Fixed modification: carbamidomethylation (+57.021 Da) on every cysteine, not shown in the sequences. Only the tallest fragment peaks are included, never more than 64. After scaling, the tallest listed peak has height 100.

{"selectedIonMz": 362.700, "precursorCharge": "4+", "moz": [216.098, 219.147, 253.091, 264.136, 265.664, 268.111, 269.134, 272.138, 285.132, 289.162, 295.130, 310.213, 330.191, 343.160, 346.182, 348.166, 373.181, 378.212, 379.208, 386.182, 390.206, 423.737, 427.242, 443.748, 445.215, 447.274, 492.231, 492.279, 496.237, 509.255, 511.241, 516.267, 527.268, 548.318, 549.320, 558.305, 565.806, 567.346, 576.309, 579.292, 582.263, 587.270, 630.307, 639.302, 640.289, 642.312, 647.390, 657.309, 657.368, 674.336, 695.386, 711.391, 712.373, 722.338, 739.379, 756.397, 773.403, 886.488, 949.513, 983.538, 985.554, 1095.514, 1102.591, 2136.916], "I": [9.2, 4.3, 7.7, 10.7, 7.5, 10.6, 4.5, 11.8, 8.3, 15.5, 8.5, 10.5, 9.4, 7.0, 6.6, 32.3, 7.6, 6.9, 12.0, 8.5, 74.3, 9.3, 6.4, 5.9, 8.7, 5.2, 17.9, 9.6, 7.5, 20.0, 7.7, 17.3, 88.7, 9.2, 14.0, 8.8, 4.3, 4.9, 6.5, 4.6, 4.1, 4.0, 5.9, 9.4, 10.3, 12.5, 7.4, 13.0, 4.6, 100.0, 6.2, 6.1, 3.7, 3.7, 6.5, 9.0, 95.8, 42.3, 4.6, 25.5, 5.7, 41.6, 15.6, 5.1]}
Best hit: VEVHPLVFHTNR [99%]
Elemental formula: C66H102N20O17; Monoisotopic mass: 1446.7732 Da; Explained intensity: 61%; Protein match: GTP-binding nuclear protein Ran (Ran, P62827); Location: 45-56; Precursor neutral mass: 1446.771 Da; Residues whose order the peaks leave open: V1-H4, N11-R12
Matched peaks: 216.098 = internal TN, 264.136 = y4++, 272.138 = y2-NH3, 285.132 = internal FH, 289.162 = y2, 310.213 = internal PLV, 373.181 = y3-NH3, 386.182 = internal FHT, 390.206 = y3, 443.748 = y7++, 447.274 = internal VHPL, 492.279 = y8++, 509.255 = y4-H2O, 527.268 = y4, 657.309 = y5-NH3, 657.368 = b6-H2O, 674.336 = y5, 695.386 = internal PLVFHT, 773.403 = y6, 886.488 = y7, 983.538 = y8, 1102.591 = y9-H2O

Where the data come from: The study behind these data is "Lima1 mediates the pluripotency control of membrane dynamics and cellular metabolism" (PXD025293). Species sampled: Mus musculus. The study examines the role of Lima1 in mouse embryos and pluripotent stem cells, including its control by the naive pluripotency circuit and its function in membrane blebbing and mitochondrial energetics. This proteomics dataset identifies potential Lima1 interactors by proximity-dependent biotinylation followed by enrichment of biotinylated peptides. Sample details: treatment: proximity-dependent biotinylation of Lima1 interactors; extract: anti-biotin antibody enrichment of biotinylated peptides. Proteins were subjected to digestion with trypsin. Recorded on timsTOF Pro. Multiply charged fragments may be listed at their singly charged m/z, since the data were charge-deconvoluted.